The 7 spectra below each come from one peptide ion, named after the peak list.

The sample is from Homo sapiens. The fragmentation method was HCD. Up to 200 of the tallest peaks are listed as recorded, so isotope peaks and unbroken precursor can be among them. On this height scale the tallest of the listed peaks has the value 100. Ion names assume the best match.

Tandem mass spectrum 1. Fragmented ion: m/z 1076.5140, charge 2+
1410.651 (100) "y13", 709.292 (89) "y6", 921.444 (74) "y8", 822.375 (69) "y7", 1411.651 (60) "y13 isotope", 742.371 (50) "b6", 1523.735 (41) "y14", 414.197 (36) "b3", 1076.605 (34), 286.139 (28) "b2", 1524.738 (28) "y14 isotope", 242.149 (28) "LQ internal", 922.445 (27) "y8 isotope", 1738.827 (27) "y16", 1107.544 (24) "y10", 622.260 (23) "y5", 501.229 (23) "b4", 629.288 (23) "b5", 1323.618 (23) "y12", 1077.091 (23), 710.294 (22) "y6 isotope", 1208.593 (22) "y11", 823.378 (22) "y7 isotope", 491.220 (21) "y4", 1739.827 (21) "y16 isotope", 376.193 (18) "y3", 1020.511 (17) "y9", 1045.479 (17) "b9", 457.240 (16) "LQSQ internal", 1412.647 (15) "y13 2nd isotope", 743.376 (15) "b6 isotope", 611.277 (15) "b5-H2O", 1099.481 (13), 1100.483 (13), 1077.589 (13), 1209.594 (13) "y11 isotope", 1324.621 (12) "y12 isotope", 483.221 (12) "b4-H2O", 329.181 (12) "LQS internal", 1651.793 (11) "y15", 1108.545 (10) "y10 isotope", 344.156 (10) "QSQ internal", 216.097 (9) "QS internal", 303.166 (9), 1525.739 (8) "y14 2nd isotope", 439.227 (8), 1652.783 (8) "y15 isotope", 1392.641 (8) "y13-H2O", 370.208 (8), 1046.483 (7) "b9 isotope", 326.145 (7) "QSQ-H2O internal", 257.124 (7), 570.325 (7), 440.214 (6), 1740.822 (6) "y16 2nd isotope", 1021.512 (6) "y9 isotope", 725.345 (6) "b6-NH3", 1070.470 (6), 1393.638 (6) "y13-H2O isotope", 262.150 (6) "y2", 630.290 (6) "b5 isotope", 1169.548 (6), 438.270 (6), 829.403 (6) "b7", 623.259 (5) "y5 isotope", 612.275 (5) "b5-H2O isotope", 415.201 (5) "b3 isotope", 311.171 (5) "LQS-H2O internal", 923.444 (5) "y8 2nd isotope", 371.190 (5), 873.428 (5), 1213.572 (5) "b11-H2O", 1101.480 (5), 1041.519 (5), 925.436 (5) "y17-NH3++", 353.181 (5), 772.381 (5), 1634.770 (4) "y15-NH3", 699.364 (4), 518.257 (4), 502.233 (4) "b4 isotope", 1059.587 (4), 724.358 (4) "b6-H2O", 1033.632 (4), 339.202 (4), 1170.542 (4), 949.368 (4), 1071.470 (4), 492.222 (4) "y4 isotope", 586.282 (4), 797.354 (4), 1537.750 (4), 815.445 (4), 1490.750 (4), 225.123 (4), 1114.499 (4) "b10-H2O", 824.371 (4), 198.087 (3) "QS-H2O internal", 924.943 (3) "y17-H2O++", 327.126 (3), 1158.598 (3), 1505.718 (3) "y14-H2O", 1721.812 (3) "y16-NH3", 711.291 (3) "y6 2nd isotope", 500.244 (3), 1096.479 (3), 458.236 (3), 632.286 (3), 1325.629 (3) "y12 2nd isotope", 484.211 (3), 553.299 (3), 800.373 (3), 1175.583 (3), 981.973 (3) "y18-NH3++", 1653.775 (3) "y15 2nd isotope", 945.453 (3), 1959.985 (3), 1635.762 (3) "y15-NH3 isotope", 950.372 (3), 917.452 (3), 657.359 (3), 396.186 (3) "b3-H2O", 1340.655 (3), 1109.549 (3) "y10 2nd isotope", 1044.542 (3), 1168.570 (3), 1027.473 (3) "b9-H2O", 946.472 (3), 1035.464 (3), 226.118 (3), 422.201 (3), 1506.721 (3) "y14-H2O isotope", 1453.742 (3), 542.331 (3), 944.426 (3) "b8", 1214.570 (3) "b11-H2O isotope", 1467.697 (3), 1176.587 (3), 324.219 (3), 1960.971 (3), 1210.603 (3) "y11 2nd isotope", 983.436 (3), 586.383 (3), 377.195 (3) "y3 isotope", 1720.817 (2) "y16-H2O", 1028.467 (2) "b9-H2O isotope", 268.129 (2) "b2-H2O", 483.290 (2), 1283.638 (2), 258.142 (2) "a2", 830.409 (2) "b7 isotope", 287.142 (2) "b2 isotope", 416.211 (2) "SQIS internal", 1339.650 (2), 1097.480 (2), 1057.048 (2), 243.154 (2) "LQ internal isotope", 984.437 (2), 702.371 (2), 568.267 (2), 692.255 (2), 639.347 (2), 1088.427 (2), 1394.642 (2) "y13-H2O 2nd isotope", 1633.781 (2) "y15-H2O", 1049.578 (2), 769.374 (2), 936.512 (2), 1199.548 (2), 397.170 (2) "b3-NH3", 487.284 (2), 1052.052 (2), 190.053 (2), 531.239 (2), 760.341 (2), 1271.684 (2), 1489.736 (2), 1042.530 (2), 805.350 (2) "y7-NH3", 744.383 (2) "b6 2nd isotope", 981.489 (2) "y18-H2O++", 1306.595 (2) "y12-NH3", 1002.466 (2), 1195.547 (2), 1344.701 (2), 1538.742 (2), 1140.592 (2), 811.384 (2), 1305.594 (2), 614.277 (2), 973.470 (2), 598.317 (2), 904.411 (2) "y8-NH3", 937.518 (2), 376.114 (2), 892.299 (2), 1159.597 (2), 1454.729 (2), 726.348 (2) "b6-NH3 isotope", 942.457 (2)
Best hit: [+43.0058]-ELQSQISDTSVVLSMDNSR
Probability correct: 0.99

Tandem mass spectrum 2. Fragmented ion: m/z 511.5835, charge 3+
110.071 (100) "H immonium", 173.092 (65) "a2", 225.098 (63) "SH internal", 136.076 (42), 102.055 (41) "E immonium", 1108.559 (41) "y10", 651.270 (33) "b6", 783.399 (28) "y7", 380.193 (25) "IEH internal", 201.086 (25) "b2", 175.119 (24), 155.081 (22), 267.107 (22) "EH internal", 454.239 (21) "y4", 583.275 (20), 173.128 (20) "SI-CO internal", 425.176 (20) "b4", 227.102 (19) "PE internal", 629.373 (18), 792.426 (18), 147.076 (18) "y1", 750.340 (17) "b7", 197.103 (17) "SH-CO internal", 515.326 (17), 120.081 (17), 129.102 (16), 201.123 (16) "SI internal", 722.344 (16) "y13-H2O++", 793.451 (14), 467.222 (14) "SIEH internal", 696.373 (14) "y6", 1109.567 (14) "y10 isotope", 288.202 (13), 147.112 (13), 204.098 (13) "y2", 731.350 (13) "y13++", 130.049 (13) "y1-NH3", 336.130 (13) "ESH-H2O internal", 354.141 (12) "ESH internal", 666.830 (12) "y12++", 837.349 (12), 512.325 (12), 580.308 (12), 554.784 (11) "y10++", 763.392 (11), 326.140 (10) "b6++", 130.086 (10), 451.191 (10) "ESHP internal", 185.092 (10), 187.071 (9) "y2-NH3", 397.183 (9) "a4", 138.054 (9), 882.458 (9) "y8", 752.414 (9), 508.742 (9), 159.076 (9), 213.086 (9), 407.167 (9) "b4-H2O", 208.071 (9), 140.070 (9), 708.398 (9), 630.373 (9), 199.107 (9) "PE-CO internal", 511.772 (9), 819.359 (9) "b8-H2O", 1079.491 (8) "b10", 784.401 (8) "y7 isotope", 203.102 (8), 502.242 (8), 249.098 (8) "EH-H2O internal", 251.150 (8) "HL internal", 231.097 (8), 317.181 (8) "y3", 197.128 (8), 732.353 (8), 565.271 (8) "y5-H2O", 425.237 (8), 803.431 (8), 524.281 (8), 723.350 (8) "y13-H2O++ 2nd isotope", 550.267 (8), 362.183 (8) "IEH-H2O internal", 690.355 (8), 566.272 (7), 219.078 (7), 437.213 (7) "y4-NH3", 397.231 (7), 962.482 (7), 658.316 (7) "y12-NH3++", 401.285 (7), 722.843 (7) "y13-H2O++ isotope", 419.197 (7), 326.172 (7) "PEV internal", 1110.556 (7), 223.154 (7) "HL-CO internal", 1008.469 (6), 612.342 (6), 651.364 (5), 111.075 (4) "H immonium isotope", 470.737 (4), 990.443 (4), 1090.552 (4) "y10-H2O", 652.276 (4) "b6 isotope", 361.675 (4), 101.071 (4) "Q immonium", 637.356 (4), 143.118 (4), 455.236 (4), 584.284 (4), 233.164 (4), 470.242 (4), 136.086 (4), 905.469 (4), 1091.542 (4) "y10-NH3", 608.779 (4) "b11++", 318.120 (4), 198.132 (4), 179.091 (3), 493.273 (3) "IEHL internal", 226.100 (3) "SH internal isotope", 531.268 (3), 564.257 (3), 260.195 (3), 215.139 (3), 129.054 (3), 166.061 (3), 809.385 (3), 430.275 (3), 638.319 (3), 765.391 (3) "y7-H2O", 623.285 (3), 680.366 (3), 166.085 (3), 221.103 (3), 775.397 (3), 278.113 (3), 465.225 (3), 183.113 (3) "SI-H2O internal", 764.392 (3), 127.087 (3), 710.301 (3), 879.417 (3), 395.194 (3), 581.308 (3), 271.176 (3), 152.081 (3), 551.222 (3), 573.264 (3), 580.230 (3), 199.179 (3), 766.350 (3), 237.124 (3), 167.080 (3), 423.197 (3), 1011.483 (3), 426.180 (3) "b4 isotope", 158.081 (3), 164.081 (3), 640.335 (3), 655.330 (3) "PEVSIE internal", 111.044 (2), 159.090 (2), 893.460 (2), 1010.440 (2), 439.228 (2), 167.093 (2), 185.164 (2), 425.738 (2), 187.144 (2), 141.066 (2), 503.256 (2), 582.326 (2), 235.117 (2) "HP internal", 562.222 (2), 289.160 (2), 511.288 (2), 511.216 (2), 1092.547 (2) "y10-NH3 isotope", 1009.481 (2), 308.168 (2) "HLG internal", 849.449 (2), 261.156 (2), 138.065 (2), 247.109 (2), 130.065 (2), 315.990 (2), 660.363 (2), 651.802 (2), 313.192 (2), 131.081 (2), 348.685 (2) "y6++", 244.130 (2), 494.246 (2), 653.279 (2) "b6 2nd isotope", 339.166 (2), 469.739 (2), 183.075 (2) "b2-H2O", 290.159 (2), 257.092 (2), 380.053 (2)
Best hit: AESHPEVSIEHLGQ
Probability correct: 0.99

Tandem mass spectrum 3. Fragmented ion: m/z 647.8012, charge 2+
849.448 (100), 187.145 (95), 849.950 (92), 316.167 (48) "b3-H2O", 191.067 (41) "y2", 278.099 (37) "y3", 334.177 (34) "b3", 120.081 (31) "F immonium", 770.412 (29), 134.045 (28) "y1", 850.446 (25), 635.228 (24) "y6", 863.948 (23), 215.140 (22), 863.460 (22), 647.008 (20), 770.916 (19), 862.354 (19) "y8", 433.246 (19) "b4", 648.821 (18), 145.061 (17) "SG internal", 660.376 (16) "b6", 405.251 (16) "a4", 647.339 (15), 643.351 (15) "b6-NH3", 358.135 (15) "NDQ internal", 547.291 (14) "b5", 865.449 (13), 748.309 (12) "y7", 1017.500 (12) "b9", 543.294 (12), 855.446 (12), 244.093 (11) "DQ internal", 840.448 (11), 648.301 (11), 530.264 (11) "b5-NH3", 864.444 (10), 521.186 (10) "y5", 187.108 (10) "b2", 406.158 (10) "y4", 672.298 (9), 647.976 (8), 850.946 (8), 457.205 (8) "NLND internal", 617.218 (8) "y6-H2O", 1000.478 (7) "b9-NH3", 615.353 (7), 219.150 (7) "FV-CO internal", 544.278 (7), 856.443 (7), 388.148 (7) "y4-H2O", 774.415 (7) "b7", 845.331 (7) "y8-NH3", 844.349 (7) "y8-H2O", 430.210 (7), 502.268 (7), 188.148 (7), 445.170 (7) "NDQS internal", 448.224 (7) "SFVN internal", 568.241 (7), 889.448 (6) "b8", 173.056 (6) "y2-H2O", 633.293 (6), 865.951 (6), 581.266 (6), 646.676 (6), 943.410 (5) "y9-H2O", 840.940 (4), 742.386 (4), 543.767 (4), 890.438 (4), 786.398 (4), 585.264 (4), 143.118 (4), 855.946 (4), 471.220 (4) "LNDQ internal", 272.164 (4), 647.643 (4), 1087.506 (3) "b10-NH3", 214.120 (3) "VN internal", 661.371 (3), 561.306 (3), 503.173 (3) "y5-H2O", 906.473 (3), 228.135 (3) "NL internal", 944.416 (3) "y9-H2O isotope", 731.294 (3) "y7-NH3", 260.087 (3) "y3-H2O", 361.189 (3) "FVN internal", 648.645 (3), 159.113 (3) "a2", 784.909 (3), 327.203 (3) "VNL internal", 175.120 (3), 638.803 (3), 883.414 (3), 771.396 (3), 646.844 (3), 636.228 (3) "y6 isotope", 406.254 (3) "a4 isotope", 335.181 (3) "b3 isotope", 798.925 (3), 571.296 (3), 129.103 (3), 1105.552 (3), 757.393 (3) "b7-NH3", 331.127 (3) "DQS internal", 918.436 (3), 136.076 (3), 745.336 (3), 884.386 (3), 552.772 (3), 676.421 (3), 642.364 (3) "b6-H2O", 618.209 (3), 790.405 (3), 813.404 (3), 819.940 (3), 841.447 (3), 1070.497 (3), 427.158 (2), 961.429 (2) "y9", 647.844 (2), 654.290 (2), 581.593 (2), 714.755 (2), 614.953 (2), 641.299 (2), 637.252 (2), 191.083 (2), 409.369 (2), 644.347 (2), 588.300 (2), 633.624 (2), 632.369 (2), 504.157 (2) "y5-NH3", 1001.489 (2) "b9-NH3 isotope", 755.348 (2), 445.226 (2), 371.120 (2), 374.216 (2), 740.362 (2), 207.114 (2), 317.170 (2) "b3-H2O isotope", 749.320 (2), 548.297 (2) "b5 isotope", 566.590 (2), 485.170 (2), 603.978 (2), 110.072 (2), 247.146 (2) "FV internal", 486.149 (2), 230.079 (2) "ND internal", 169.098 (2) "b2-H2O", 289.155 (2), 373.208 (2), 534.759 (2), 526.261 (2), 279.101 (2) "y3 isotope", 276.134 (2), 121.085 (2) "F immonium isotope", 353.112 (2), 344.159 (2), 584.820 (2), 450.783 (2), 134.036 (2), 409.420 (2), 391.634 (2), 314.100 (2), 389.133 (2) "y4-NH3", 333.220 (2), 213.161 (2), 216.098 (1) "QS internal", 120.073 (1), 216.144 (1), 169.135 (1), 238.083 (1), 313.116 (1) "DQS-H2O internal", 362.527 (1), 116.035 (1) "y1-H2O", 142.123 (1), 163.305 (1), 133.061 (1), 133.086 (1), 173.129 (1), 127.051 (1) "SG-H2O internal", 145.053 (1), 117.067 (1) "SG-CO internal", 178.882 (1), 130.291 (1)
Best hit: VSFVNLNDQSGN[+0.9840]
Probability correct: 0.99

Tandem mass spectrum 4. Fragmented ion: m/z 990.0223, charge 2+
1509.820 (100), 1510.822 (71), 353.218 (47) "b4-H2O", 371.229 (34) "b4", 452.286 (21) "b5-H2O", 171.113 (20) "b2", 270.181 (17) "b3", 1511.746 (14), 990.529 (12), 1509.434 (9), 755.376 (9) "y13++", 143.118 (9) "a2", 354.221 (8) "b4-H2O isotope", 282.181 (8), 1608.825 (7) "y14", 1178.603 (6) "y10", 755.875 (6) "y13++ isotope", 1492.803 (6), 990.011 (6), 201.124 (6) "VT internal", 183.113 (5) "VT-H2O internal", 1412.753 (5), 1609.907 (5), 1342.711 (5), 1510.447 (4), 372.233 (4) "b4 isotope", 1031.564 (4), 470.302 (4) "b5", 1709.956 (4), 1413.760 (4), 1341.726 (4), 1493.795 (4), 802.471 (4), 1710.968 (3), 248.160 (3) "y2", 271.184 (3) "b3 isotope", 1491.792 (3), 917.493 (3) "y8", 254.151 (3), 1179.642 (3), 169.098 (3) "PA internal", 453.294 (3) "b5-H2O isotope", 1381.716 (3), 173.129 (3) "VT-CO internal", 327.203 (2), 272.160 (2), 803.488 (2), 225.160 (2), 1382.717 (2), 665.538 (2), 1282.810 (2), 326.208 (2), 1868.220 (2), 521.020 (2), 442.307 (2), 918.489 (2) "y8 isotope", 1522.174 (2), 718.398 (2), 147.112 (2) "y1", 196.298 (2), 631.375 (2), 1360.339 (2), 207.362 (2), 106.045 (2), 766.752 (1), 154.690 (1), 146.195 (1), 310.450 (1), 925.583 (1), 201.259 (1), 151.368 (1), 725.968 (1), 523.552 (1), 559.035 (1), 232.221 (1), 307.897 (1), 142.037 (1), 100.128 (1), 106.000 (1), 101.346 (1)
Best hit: AVVTVPAYFNDAQRQATK
Probability correct: 0.90

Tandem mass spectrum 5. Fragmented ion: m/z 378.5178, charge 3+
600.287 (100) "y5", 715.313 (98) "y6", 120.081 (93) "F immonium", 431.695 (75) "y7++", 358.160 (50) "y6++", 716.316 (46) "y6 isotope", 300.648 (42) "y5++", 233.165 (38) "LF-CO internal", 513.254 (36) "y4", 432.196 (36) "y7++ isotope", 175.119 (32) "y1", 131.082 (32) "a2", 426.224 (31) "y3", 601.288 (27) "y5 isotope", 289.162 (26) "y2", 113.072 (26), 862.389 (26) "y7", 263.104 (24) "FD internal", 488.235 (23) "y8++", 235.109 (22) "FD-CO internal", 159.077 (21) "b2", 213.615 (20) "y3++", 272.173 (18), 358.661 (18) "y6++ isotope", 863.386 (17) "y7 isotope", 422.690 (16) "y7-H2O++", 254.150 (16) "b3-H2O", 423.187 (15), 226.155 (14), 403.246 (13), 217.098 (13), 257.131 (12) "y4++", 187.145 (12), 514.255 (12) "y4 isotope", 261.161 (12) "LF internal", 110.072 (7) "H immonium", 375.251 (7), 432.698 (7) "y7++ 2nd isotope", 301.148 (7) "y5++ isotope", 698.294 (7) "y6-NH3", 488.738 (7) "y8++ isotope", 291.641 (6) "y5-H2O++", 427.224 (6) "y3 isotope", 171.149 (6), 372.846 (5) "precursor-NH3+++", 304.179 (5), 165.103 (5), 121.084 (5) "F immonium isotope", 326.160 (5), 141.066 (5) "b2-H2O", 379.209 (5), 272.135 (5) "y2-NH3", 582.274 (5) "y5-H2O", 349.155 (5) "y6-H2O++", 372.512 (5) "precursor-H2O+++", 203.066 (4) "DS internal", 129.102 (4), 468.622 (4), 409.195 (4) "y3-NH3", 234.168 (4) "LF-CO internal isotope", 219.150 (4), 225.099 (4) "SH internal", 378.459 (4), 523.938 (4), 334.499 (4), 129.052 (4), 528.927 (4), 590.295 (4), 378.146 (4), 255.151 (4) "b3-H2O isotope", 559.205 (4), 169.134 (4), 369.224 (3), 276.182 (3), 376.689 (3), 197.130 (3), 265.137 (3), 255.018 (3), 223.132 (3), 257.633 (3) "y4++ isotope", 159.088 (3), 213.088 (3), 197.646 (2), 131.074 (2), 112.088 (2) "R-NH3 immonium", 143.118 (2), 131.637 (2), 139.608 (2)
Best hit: GTLFDSSHNR
Probability correct: 0.99

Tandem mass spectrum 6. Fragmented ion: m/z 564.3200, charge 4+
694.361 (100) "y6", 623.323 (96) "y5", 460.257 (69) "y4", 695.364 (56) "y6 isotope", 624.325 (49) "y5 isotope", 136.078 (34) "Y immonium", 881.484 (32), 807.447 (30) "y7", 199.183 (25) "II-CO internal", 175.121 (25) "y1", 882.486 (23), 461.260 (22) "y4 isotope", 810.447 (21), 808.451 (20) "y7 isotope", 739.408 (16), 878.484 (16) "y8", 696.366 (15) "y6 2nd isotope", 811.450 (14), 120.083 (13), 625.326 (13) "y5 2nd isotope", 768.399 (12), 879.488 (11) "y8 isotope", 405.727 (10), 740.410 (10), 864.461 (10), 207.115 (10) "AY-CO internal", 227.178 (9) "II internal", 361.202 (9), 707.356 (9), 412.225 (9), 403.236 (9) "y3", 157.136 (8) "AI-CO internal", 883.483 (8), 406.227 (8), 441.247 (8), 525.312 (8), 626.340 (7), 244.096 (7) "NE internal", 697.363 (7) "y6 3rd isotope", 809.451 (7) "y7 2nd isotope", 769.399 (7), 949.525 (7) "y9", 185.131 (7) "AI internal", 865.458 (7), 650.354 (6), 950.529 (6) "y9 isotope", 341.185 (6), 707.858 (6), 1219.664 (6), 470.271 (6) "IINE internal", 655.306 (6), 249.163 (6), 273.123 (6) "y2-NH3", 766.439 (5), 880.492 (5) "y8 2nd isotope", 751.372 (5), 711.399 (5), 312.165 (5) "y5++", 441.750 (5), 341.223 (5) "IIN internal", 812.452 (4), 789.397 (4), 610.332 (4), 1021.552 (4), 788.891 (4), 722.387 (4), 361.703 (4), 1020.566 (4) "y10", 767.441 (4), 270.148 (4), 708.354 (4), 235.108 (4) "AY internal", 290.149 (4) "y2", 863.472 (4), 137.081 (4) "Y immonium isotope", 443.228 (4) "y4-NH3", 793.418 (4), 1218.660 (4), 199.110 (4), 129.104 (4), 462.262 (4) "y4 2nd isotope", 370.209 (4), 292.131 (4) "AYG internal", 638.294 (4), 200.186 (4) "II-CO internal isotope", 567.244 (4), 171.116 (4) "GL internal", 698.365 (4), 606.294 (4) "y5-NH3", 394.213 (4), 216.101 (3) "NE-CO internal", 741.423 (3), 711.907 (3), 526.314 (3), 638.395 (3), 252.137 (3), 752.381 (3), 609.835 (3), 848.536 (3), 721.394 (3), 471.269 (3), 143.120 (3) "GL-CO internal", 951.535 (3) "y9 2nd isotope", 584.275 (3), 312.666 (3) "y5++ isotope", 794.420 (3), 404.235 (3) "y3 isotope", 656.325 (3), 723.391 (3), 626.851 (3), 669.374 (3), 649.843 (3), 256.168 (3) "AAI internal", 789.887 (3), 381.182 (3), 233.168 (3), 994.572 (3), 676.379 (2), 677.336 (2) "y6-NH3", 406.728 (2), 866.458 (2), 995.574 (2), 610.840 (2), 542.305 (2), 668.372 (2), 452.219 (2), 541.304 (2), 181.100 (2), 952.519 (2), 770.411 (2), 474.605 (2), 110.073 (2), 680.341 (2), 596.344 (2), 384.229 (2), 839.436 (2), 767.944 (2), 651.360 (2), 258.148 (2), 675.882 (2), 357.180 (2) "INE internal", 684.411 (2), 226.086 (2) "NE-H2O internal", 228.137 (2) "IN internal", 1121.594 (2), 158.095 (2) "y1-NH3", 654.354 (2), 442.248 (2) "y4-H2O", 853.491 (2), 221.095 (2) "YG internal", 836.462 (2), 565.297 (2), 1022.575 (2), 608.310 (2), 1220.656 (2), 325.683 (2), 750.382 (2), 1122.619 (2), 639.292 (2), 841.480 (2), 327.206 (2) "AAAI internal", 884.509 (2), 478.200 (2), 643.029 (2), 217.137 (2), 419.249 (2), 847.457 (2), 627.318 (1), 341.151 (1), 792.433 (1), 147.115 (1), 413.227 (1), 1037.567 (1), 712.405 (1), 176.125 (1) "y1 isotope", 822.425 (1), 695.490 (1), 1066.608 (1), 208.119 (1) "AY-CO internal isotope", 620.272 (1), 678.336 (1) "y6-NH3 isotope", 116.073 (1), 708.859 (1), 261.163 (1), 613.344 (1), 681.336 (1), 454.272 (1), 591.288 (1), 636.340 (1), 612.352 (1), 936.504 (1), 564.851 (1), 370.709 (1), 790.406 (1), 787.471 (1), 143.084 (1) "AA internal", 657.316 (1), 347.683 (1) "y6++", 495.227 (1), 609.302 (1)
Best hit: [+42.0106]-LKVLPIINEATAAAIAYGLDR
Probability correct: 0.90

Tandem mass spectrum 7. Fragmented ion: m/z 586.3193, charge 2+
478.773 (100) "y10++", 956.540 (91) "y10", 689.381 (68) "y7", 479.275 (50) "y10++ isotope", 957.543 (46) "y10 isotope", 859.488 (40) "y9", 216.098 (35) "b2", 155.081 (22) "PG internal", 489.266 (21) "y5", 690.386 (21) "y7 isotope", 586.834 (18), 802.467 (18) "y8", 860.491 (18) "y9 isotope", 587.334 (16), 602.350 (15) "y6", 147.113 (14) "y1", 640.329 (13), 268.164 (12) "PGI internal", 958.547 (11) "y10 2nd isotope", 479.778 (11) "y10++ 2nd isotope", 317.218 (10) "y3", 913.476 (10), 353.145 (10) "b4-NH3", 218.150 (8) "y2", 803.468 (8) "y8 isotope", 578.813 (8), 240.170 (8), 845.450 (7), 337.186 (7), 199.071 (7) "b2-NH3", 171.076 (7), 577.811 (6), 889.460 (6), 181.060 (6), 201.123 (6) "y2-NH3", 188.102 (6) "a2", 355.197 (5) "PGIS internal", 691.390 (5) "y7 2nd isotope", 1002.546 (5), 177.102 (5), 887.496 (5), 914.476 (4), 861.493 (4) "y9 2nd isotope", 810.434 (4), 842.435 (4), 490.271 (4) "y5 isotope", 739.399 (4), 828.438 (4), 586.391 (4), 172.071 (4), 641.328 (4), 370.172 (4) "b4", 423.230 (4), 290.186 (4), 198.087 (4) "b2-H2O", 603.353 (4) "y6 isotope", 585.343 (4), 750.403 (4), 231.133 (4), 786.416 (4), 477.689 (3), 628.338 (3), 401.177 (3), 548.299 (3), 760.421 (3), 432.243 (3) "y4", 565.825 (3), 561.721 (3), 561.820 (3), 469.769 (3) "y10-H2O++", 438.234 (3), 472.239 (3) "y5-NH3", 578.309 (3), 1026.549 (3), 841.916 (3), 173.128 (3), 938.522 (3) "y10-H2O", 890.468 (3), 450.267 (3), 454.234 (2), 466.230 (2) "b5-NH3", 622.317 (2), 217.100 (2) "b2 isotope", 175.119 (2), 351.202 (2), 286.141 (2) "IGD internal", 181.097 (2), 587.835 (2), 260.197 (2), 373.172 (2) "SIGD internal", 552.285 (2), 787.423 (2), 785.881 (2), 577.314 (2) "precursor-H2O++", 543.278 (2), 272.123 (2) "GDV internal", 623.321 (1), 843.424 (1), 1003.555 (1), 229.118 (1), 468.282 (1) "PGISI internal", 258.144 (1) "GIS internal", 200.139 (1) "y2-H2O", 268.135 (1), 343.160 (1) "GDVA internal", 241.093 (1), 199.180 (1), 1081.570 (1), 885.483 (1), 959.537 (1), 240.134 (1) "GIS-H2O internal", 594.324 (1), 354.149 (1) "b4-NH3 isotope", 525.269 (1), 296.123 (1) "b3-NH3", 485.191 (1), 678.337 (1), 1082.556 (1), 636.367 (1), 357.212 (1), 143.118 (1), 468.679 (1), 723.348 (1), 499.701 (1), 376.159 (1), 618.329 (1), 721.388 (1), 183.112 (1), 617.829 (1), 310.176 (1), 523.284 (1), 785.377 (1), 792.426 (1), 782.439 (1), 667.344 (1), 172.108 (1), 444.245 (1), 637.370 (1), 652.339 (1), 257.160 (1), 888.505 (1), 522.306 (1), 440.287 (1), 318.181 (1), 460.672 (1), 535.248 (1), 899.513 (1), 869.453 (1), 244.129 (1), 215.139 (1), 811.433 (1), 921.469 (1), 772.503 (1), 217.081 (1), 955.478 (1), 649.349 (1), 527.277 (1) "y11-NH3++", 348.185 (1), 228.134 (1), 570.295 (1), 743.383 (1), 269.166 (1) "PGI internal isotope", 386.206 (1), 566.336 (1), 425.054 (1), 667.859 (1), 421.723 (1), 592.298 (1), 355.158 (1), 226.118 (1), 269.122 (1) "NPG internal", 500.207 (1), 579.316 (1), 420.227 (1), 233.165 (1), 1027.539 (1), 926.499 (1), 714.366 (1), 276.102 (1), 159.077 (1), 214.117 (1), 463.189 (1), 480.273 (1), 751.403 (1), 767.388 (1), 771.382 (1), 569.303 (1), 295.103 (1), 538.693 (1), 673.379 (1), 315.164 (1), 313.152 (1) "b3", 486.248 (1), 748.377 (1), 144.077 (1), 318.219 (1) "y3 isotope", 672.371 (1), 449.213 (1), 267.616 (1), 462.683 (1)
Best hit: TNPGISIGDVAK
Probability correct: 0.99